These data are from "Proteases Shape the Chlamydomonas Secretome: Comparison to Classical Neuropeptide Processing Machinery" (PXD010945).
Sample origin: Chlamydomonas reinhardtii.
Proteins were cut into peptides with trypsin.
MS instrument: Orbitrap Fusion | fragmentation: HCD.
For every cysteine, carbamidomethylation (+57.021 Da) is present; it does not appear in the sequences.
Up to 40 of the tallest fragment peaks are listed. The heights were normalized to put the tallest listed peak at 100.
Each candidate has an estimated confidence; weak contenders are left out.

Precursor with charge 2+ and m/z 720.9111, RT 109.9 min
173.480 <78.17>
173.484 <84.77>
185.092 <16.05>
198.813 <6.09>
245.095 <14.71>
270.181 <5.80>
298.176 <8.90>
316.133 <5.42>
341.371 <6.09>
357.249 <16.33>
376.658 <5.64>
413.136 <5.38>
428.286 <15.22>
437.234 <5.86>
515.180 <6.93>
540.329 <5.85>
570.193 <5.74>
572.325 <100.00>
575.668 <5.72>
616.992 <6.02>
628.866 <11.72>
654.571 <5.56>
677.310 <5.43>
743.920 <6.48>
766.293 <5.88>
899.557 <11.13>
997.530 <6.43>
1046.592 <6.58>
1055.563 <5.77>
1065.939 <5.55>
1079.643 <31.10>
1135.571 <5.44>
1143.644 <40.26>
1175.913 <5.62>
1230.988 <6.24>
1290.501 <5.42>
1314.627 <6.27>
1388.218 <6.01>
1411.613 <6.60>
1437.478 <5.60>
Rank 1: (+42.01)-AALPM(+15.99)ASSLIAPLK
ID confidence: probable, 90%
Elemental formula: C65H113N15O19S
Error: +1.3 ppm
Explained intensity: 46%
Cleavages seen: 6 of 13
Ions assigned:
173.480 <78.17> = ?
173.484 <84.77> = ?
185.092 <16.05> = b2+
198.813 <6.09> = ?
245.095 <14.71> = ?
270.181 <5.80> = a3+
298.176 <8.90> = b3+
316.133 <5.42> = internal PM(+15.99)A
341.371 <6.09> = ?
357.249 <16.33> = y3+
376.658 <5.64> = ?
413.136 <5.38> = ?
428.286 <15.22> = y4+
437.234 <5.86> = ?
515.180 <6.93> = ?
540.329 <5.85> = y11-CH4SO++
570.193 <5.74> = ?
572.325 <100.00> = y11++
575.668 <5.72> = ?
616.992 <6.02> = ?
628.866 <11.72> = y12++
654.571 <5.56> = ?
677.310 <5.43> = ?
743.920 <6.48> = ?
766.293 <5.88> = ?
899.557 <11.13> = y9+
997.530 <6.43> = ?
1046.592 <6.58> = y10+
1055.563 <5.77> = ?
1065.939 <5.55> = ?
1079.643 <31.10> = y11-CH4SO+
1135.571 <5.44> = ?
1143.644 <40.26> = y11+
1175.913 <5.62> = ?
1230.988 <6.24> = ?
1290.501 <5.42> = ?
1314.627 <6.27> = ?
1388.218 <6.01> = ?
1411.613 <6.60> = ?
1437.478 <5.60> = ?